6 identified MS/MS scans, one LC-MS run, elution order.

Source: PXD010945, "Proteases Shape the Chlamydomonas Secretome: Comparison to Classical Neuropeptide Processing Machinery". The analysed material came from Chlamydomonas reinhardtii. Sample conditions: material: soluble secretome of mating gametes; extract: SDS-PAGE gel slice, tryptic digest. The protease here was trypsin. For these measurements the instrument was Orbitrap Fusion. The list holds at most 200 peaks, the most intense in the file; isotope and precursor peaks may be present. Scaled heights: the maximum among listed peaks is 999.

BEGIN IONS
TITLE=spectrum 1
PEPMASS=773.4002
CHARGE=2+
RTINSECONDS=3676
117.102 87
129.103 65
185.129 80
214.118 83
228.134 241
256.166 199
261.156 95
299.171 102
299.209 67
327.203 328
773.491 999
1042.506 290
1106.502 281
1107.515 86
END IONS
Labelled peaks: 129.103 y1-18, 185.129 b2, 214.118 int(AAA), 256.166 b3, 261.156 y2, 299.209 a4, 327.203 b4
Assignment: IAAALPGM(+15.99)ESVTQNK - fairly high, 90%
Formula: C65H112N18O23S
Share of listed intensity explained: 31%
Protein match: Uncharacterized protein (CHLRE_01g047550v5, A8HN42)
Location: 168-182
Species: Chlamydomonas reinhardtii
Observed mass: 1544.786 Da

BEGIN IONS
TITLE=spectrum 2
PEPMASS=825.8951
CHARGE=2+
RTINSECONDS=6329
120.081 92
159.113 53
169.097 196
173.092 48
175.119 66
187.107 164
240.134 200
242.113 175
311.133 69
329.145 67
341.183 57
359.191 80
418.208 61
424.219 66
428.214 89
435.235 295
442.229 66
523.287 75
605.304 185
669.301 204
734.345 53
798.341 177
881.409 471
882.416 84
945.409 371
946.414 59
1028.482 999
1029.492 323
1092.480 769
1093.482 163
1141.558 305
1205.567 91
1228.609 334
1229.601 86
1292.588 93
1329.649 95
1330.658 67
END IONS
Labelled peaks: 120.081 imm. F, 159.113 a2, 169.097 b2-18, 173.092 int(AT), 175.119 y1, 187.107 b2, 240.134 b3-18, 341.183 b4-18, 359.191 b4, 418.208 y3-17, 428.214 b5-18, 435.235 y3, 605.304 y5-64, 669.301 y5, 734.345 y6-64, 798.341 y6, 881.409 y7-64, 882.416 y7-64 M+1, 945.409 y7, 946.414 y7 M+1, 1028.482 y8-64, 1029.492 y8-64 M+1, 1092.480 y8, 1093.482 y8 M+1, 1141.558 y9-64, 1205.567 y9, 1292.588 y10, 1329.649 y11-64, 1330.658 y11-64 M+1
Assignment: VSATSIFFESM(+15.99)PYR - high, 99%
Formula: C75H111N17O23S
Share of listed intensity explained: 86%
Protein match: Serine hydroxymethyltransferase (CHLRE_09g411900v5, A8J4R9)
Location: 181-194
Species: Chlamydomonas reinhardtii
Observed mass: 1649.776 Da

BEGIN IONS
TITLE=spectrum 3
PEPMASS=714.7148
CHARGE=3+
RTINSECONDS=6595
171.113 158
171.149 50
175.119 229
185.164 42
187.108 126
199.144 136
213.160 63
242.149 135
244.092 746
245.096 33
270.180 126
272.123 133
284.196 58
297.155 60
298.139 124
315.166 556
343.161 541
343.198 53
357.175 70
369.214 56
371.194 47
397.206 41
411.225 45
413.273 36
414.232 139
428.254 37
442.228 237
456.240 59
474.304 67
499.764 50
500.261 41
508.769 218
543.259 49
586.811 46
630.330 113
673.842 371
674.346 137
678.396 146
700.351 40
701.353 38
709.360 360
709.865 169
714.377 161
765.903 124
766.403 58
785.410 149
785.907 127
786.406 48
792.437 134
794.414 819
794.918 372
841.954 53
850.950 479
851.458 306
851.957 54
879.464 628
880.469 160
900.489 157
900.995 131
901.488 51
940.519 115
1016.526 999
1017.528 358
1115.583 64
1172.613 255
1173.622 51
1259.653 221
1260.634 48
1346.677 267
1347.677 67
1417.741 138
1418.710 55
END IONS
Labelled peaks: 171.113 int(LG), 171.149 int(VV-28), 175.119 y1, 185.164 int(VL-28), 199.144 int(VV), 213.160 int(VL), 242.149 int(GLA), 244.092 b3, 245.096 b3 M+1, 270.180 int(VLG), 272.123 int(GDV), 284.196 int(LGL), 315.166 a4, 343.161 b4, 371.194 int(GDVV), 414.232 a5, 442.228 b5, 474.304 y4, 499.764 y9-18^2+, 500.261 y9-18^2+ M+1, 508.769 y9^2+, 586.811 y11^2+, 630.330 y12^2+, 673.842 y13^2+, 674.346 y13^2+ M+1, 678.396 y6, 700.351 y14-18^2+, 709.360 y14^2+, 709.865 y14^2+ M+1, 765.903 y15^2+, 766.403 y15^2+ M+1, 785.410 y16-18^2+, 785.907 y16-18^2+ M+1, 786.406 y16-18^2+ M+2, 792.437 y7, 794.414 y16^2+, 794.918 y16^2+ M+1, 841.954 y17-18^2+, 850.950 y17^2+, 851.458 y17^2+ M+1, 851.957 y17^2+ M+2, 879.464 y8, 880.469 y8 M+1, 900.489 y18^2+, 900.995 y18^2+ M+1, 1016.526 y9, 1017.528 y9 M+1, 1115.583 y10, 1172.613 y11, 1173.622 y11 M+1, 1259.653 y12, 1346.677 y13, 1347.677 y13 M+1
Assignment: AGDVVLGLASSGVHSNGFSLVR - high, 99%
Formula: C93H152N28O30
Share of listed intensity explained: 89%
Protein match: Phosphoribosylformylglycinamidine cyclo-ligase (CHLRE_07g318750v5, A8I6R4)
Location: 210-231
Species: Chlamydomonas reinhardtii
Observed mass: 2141.123 Da

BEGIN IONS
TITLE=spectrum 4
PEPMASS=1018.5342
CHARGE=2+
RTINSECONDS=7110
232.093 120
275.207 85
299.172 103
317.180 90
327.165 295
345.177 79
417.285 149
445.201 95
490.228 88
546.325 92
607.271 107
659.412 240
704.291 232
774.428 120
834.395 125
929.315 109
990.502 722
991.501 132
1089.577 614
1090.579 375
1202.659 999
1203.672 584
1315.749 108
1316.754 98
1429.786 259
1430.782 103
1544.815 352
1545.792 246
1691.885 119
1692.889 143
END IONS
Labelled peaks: 232.093 b3, 275.207 y2, 317.180 a4, 327.165 b4-18, 345.177 b4, 417.285 y4, 490.228 int(IFDN), 546.325 y5, 607.271 b6, 659.412 y6, 704.291 b7-17, 774.428 y7, 834.395 b8, 990.502 y9, 991.501 y9 M+1, 1089.577 y10, 1090.579 y10 M+1, 1202.659 y11, 1203.672 y11 M+1, 1315.749 y12, 1316.754 y12 M+1, 1429.786 y13, 1430.782 y13 M+1, 1544.815 y14, 1691.885 y15, 1692.889 y15 M+1
Assignment: SGSIFDNILVTDDLEAAKK - high, 99%
Formula: C89H146N22O32
Share of listed intensity explained: 92%
Protein match: Calreticulin (Q9STD3)
Location: 327-345
Species: Chlamydomonas reinhardtii
Observed mass: 2035.054 Da

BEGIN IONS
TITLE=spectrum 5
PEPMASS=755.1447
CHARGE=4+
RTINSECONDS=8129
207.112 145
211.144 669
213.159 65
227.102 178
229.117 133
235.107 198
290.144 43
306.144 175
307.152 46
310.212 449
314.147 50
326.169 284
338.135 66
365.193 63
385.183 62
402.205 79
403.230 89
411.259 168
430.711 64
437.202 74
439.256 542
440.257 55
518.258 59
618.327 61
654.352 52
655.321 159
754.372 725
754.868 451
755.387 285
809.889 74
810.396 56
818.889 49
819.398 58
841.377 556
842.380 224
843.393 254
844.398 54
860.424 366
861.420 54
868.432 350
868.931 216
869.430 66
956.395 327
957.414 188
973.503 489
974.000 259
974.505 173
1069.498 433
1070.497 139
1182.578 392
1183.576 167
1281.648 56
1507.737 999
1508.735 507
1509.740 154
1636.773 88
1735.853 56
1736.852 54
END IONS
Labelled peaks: 207.112 a2, 211.144 int(PI), 213.159 int(LV), 227.102 int(EP), 229.117 int(VE), 235.107 b2, 290.144 y2, 306.144 b3, 310.212 int(LVP), 314.147 int(AQN), 326.169 int(VEP), 385.183 int(AQNA), 403.230 y3, 439.256 int(PIVE), 440.257 int(PIVE) M+1, 518.258 y4, 618.327 b6, 655.321 y5, 809.889 y14-18^2+, 810.396 y14-18^2+ M+1, 818.889 y14^2+, 819.398 y14^2+ M+1, 841.377 y7, 842.380 y7 M+1, 843.393 b9-17, 844.398 b9-17 M+1, 860.424 b9, 868.432 y15^2+, 868.931 y15^2+ M+1, 869.430 y15^2+ M+2, 956.395 y8, 973.503 b10, 974.505 b10 M+1, 1069.498 y9, 1070.497 y9 M+1, 1182.578 y10, 1183.576 y10 M+1, 1281.648 y11, 1507.737 y13, 1508.735 y13 M+1, 1509.740 y13 M+2, 1636.773 y14, 1735.853 y15, 1736.852 y15 M+1
Assignment: YAAIAQNAGLVPIVEPEVLLDGEHDIDR - high, 99%
Formula: C134H213N35O44
Share of listed intensity explained: 79%
Protein match: Fructose-bisphosphate aldolase 1, chloroplastic (ALDCHL, Q42690)
Location: 190-217
Species: Chlamydomonas reinhardtii
Observed mass: 3016.550 Da

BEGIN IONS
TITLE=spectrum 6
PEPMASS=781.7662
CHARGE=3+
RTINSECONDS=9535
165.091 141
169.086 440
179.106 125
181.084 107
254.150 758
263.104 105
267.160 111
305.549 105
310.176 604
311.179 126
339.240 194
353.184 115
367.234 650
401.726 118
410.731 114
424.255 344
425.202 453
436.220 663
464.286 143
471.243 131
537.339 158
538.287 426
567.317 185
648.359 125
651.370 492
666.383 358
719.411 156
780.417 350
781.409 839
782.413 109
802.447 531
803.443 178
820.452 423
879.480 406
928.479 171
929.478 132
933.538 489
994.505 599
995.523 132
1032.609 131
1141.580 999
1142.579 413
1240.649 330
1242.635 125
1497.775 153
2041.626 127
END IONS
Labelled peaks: 254.150 int(PGV), 263.104 int(FD), 310.176 y2, 311.179 y2 M+1, 353.184 int(PPSA), 367.234 int(IPGV), 424.255 b5, 425.202 y3, 464.286 int(PGVIP), 471.243 int(ELLD), 537.339 b6, 538.287 y4, 567.317 int(PPSATL), 651.370 y5, 879.480 y7, 994.505 y8, 1141.580 y9, 1142.579 y9 M+1, 1240.649 y10
Assignment: GIPGVIPPSATLVFDVELLDYK - fairly high, 90%
Formula: C111H175N23O32
Share of listed intensity explained: 53%
Protein match: peptidylprolyl isomerase (CHLRE_13g586300v5, A8HUK0)
Location: 87-108
Species: Chlamydomonas reinhardtii
Observed mass: 2342.277 Da